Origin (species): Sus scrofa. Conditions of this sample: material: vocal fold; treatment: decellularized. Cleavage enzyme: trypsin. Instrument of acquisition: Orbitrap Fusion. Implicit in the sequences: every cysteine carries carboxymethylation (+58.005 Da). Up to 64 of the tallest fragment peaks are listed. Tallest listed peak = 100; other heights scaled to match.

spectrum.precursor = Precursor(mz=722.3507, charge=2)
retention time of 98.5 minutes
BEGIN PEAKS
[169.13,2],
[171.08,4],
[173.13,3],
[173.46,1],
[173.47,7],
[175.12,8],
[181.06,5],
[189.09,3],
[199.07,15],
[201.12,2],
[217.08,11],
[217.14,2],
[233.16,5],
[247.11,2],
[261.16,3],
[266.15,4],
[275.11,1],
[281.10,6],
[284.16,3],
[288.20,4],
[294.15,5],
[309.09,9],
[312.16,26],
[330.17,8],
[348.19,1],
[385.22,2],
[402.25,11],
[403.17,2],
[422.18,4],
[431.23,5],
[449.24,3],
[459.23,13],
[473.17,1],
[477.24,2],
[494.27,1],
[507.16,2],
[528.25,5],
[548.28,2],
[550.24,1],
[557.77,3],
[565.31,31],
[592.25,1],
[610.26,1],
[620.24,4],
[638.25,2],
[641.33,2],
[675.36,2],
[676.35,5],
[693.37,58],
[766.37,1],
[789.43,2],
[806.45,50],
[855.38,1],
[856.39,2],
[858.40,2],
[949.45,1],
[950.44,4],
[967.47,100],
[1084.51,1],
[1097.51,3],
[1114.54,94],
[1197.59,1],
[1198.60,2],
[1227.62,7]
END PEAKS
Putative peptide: ESIFCIQYNIR
Confidence in the match: confident, 99%
Calculated mass: 1442.6864 Da
Precursor mass error: +0.3 ppm
Explained intensity: 89%
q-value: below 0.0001
Observed mass: 1442.687 Da
Explained peaks: 967.47 y7; 1114.54 y8; 693.37 y5; 806.45 y6; 565.31 y4; 312.16 b3-H2O; 199.07 b2-H2O; 459.23 b4-H2O; 217.08 b2; 402.25 y3; 309.09 int. FC; 330.17 b3; 175.12 y1; 1227.62 y9; 281.10 int. FC-CO; 233.16 int. IF-CO; 676.35 y5-NH3; 950.44 y7-NH3; 620.24 b5-H2O; 288.20 y2; 422.18 int. IFC; 261.16 int. IF; 173.13 int. SI-CO; 189.09 a2; 557.77 y8²⁺; 1097.51 y8-NH3; 449.24 a4; 247.11 int. CI-CO; 201.12 int. SI; 477.24 b4; 789.43 y6-NH3; 385.22 y3-NH3; 403.17 int. CIQ; 638.25 b5; 548.28 y4-NH3; 275.11 int. CI; 550.24 int. FCIQ; 348.19 int. SIF; 610.26 a5